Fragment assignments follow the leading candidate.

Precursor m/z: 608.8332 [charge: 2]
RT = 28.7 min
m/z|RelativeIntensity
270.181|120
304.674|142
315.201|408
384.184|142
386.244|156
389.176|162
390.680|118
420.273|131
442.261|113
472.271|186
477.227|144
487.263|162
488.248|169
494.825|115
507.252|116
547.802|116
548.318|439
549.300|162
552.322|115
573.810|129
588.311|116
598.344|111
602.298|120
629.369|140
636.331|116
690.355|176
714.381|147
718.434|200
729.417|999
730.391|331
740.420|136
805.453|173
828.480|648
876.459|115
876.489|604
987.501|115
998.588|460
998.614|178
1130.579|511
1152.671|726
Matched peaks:
315.201 y3+ +PAK
386.244 y4+ +A
729.417 y7+ +TEI
828.480 y8+ +V
998.588 y10+ +GL
488.248 b5+
270.181 internal GLV
Sequences that fit:
  AM(ox)GLVTEIAPAK (confidence 0.90)
Modified residues: oxidation on M2
Theoretical neutral mass: 1215.6533 Da
Precursor mass error: -1.2 ppm
Matched intensity: 31%
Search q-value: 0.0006
Observed mass: 1215.652 Da
Order not shown by the fragments: A1-M2, G3-L4, T6-I8, P10-K12

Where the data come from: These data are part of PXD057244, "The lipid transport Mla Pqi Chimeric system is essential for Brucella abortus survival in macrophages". Origin (species): Brucella abortus. Protein cleavage by trypsin. Note that the instrument was timsTOF Pro.